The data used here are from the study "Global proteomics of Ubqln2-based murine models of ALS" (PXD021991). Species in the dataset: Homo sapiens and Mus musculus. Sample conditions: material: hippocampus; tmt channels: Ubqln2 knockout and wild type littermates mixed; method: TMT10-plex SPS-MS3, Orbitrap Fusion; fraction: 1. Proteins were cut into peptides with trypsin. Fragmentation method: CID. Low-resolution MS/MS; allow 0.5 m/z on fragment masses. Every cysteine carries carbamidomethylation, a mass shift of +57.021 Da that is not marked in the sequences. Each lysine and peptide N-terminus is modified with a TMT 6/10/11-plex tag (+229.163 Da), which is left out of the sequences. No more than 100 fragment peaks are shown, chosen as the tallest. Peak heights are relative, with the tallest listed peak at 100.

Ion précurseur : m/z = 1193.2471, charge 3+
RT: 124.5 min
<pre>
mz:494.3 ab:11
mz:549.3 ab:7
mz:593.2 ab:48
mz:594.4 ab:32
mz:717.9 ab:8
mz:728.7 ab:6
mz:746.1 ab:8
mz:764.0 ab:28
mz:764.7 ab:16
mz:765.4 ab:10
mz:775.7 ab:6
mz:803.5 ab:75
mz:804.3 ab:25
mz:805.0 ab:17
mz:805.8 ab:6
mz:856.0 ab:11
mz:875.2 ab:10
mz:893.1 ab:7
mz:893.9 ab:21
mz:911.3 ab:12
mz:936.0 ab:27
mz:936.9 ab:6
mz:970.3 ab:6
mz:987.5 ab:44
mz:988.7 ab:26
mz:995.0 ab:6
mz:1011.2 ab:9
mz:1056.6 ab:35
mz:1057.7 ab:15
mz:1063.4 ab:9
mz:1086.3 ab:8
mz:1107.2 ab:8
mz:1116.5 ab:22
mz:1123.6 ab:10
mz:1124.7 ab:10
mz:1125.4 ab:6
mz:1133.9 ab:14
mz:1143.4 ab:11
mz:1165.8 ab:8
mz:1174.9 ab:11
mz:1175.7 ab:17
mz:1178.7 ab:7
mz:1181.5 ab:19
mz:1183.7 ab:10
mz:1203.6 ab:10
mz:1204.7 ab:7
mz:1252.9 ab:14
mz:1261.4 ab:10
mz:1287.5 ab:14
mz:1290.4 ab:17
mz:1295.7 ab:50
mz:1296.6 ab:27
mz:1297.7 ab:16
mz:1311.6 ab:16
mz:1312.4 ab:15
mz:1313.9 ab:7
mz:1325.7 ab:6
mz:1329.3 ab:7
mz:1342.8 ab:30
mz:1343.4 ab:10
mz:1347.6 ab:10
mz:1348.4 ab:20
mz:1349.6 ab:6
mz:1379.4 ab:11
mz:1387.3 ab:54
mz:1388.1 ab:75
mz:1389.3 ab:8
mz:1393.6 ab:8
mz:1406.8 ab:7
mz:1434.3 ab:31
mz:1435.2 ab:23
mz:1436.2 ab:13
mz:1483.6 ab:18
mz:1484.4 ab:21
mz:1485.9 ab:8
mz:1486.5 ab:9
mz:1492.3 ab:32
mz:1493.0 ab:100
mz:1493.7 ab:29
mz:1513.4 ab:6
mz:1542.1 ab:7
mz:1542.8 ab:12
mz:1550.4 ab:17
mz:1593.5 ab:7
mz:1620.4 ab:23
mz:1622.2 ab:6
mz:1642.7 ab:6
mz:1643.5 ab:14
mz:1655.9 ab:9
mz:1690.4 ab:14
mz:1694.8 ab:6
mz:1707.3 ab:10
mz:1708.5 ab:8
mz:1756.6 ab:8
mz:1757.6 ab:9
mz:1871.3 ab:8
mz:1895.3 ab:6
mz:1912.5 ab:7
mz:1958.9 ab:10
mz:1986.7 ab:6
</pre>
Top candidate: YTVPLPSPVQDSEN(deam)LSGESGSFYEGTDDK (prob. 0.50) or YTVPLPSPVQDSENLSGESGSFYEGTDDK selected as M+1 (prob. 0.35) or YTVPLPSPVQ(deam)DSENLSGESGSFYEGTDDK (prob. 0.10)
Matched peaks (top candidate):
494.3  b2 or b7++
593.2  b3
717.9  y11++
803.5  b5
804.3  b5 isotope
911.3  y15++
936.0  b15++
987.5  b7
1056.6  y7
1057.7  y7 isotope
1116.5  b19++
1133.9  y19++
1183.7  b9
1203.6  y8
1204.7  y8 isotope
1261.4  b22++
1290.4  y9
1295.7  y22++
1311.6  b10
1342.8  b23++
1347.6  y10
1388.1  y24++
1434.3  y11
1435.2  y11 isotope
1486.5  b26++
1493.0  y26++
1542.8  y27++
1593.5  y28++
1620.4  y13
1642.7  b13